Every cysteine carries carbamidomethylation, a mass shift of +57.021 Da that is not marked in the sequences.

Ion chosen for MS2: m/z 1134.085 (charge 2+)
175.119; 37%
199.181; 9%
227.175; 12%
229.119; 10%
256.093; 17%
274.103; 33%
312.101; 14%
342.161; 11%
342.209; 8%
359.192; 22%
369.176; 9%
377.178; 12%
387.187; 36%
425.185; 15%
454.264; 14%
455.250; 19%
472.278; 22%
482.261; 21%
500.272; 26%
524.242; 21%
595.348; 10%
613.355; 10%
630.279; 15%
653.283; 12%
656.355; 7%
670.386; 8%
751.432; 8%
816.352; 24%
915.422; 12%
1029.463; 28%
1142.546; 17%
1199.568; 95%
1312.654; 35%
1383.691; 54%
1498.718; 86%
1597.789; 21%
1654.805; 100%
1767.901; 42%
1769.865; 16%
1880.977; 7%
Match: GTDLLLGVDALGLNVYEFSDR (99%)
Modified residues: none | Theoretical neutral mass: 2266.1481 Da | Explained intensity: 87% | Bonds covered: 17 of 20 | From protein: FERM domain-containing protein (DPMN_055454, A0A9D4CQT9) | Measured neutral mass: 2266.155 Da
Peak assignments: [(175.119, "y1"), (199.181, "int(LL-CO)"), (227.175, "int(LL)"), (229.119, "int(DL)"), (256.093, "b3-H2O"), (274.103, "b3"), (359.192, "a4"), (369.176, "b4-H2O"), (377.178, "y3"), (387.187, "b4"), (472.278, "a5"), (482.261, "b5-H2O"), (500.272, "b5"), (524.242, "y4"), (595.348, "b6-H2O"), (613.355, "b6"), (653.283, "y5"), (751.432, "b8-H2O"), (816.352, "y6"), (915.422, "y7"), (1029.463, "y8"), (1142.546, "y9"), (1199.568, "y10"), (1312.654, "y11"), (1383.691, "y12"), (1498.718, "y13"), (1597.789, "y14"), (1654.805, "y15"), (1767.901, "y16"), (1880.977, "y17")]

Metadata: Species: Dreissena polymorpha. Digest: trypsin. Instrument of acquisition: Q Exactive HF.